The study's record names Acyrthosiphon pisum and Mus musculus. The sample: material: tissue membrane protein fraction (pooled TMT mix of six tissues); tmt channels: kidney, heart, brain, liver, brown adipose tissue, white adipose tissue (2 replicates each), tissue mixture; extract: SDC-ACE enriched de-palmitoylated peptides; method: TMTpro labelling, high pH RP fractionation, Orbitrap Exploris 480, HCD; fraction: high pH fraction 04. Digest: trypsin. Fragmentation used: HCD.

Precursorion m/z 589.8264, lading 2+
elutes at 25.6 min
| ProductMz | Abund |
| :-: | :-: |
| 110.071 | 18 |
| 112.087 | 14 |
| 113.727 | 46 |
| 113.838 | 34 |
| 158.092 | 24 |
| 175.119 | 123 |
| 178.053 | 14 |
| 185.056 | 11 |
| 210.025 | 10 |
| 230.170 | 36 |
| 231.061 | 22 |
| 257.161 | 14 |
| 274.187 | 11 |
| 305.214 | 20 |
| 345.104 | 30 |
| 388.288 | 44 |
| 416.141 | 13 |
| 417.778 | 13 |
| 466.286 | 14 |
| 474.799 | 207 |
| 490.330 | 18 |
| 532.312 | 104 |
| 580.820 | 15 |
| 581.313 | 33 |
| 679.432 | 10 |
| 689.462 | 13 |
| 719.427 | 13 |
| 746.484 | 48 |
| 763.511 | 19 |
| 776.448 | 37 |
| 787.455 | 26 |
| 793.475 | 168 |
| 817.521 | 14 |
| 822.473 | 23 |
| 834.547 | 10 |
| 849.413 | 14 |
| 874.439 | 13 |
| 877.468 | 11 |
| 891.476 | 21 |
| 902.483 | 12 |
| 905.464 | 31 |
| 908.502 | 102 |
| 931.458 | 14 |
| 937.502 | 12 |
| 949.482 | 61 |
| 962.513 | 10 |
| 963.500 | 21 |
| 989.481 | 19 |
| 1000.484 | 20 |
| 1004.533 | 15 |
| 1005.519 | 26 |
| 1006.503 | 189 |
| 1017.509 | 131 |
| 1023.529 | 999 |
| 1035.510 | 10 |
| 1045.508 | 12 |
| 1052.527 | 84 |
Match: DDNAGK[TMTpro]VR (very strong)
Mods: a TMTpro tag on K6 | Chemical formula: C42[13C]7H84N14[15N]2O17 | Calculated mass: 1177.6376 Da | Mass error: +0.6 ppm | Intensity explained: 26% | Backbone bonds with an ion: 6 of 7 | Protein: Meprin A subunit alpha (Mep1a, P28825) | Organism: Mus musculus | Observed mass: 1177.638 Da
Peaks accounted for: y1+ at 175.119 | y2+ at 274.187 | y4+ at 763.511 | y5+ at 834.547 | y5++ at 417.778 | y6++ at 474.799 | y7++ at 532.312 | b2+ at 231.061 | b3+ at 345.104 | b4+ at 416.141 | b6+ at 905.464 | b7+ at 1004.533 | y1-NH3+ at 158.092 | y2-NH3+ at 257.161 | y3-NH3+ at 689.462 | y4-NH3+ at 746.484 | y5-NH3+ at 817.521 | y6-NH3++ at 466.286 | a6+ at 877.468 | precursor-H2O++ at 580.820 | precursor-NH3++ at 581.313 | Imm-R-NH3 at 112.087 | intact tag at 305.214